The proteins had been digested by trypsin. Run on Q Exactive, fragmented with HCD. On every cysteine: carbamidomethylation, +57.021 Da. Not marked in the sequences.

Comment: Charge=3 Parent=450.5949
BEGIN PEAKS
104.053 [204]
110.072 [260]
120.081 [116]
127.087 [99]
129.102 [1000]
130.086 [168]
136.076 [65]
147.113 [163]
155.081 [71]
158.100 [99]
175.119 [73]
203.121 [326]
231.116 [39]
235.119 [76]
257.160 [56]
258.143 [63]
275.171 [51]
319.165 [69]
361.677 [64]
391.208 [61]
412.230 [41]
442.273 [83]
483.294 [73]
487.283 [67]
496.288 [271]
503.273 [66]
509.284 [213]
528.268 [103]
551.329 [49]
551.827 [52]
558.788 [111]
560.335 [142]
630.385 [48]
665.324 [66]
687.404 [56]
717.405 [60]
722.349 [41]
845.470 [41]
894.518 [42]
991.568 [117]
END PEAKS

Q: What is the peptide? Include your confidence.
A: MVKPGSIKPHQK (confident, 99%)

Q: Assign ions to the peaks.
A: 104.053 [imm M], 110.072 [imm H], 127.087 [internal-PG-CO], 129.102 [y1-H2O], 130.086 [y1-NH3], 147.113 [y1], 155.081 [internal-PG], 203.121 [a2], 231.116 [b2], 235.119 [internal-PH], 257.160 [y2-H2O], 258.143 [y2-NH3], 275.171 [y2], 412.230 [y3], 483.294 [internal-PGSIK], 487.283 [y9-H2O 2+], 496.288 [y9 2+], 509.284 [y4], 551.329 [y10-H2O 2+], 551.827 [y10-NH3 2+], 560.335 [y10 2+], 894.518 [y8], 991.568 [y9]